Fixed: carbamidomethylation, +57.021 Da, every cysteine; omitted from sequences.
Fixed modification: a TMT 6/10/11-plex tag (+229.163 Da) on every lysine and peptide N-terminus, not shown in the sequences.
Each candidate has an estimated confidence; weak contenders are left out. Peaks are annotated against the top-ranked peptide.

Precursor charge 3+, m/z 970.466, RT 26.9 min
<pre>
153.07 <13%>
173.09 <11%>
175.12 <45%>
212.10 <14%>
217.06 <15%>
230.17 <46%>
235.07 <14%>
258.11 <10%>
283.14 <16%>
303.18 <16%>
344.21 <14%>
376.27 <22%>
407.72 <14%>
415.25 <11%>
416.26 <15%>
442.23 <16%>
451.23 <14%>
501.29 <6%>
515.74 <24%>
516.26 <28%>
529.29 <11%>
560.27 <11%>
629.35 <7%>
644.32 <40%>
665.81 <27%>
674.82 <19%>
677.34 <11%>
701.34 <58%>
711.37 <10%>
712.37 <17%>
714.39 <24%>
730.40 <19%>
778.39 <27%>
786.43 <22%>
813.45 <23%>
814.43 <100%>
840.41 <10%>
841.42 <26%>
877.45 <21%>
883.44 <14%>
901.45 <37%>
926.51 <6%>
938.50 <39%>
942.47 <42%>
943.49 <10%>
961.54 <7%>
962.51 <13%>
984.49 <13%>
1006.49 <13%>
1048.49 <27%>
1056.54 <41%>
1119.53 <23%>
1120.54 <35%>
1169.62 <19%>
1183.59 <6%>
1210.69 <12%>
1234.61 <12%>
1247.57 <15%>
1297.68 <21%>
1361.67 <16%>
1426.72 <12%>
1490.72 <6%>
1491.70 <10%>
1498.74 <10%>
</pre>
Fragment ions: 173.09 -> internal TA | 175.12 -> y1 | 217.06 -> internal SM[Oxidation]-H2O | 230.17 -> cleaved tag | 235.07 -> internal SM[Oxidation] | 258.11 -> internal AEG | 303.18 -> y2 | 344.21 -> b1 | 415.25 -> b2 | 416.26 -> y3 | 529.29 -> b3 | 644.32 -> b4 | 677.34 -> y5 | 701.34 -> b5 | 714.39 -> y6-CH4SO | 778.39 -> y6 | 786.43 -> a6 | 814.43 -> b6 | 877.45 -> y7 | 883.44 -> b7-H2O | 901.45 -> b7 | 984.49 -> b8-CH4SO | 1006.49 -> y8 | 1048.49 -> b8 | 1056.54 -> y9-CH4SO | 1119.53 -> b9 | 1120.54 -> y9 | 1169.62 -> y10-CH4SO | 1247.57 -> b10 | 1297.68 -> y12-CH4SO | 1361.67 -> y12 | 1426.72 -> y13-CH4SO | 1490.72 -> y13
Candidates:
- NANDGISM[Oxidation]AQTAEGALNEVTNM[Oxidation]LQR [99%]
Modifications: oxidation on M8 and oxidation on M22; Calculated mass: 2908.3858 Da; Cleavages seen: 20 of 24; Species: Qipengyuania flava

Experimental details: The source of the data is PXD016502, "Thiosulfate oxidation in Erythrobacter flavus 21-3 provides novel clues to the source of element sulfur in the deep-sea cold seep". The sample comes from Qipengyuania flava. The sample: strain: 21-3; genome: CP032228; material: cells; genotype: wild type; medium: 2216E marine broth in artificial seawater. The protease used was trypsin. Measured on Q Exactive Plus (HCD).